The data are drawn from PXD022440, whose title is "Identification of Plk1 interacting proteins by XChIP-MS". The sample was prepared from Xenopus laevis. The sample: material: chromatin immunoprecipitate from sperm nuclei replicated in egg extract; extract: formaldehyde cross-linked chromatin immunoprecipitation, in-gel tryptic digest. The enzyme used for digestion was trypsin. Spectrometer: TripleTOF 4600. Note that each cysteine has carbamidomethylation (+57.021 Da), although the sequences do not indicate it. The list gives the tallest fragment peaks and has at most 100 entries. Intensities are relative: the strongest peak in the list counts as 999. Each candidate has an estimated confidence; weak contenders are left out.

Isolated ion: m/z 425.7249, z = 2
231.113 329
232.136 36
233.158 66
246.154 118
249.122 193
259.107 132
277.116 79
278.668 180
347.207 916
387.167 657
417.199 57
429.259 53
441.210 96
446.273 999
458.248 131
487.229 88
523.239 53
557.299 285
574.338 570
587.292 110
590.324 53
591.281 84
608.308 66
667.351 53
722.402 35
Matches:
- EFQVTAR (99%)
Formula: C37H59N11O12 | Mass error: +0.9 ppm | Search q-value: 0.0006 | Protein's organism: Xenopus laevis | Measured neutral mass: 849.435 Da
Ion assignments:
y2	246.154
a2	249.122
b2-H2O	259.107
b2	277.116
y5-H2O²⁺	278.668
y3	347.207
b3-H2O	387.167
y4	446.273
y5-NH3	557.299
y5	574.338
b5-H2O	587.292